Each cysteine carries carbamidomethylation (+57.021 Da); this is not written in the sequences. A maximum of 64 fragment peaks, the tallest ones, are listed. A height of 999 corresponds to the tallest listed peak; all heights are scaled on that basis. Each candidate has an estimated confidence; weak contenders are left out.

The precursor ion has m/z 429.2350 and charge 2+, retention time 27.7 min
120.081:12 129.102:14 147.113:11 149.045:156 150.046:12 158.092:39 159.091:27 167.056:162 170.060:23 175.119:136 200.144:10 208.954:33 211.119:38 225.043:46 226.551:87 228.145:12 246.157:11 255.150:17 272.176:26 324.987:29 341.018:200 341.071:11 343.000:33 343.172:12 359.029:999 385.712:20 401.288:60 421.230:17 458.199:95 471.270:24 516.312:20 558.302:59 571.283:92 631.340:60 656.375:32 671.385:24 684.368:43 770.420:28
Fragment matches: 175.12 = y1 +R; 471.27 = y4 +PAQ; 558.30 = y5 +S; 671.39 = y6 +L; 158.09 = y1-NH3; 272.18 = a2; 159.09 = immonium W
Candidate peptides:
  WLSPAQR: 0.90
Mods: none; Molecular formula: C39H60N12O10; Error: -0.1 ppm; Intensity explained: 12%; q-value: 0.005; Neutral mass: 856.455 Da; Order not fixed by the main ion series: P4-Q6

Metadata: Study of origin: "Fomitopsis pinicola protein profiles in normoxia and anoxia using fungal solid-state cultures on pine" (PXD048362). The sample was prepared from Fomitopsis pinicola. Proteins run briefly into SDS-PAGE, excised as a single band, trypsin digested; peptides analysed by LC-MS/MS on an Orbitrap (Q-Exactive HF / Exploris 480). Digested with trypsin. What were the spectra measured on? Orbitrap Exploris 480.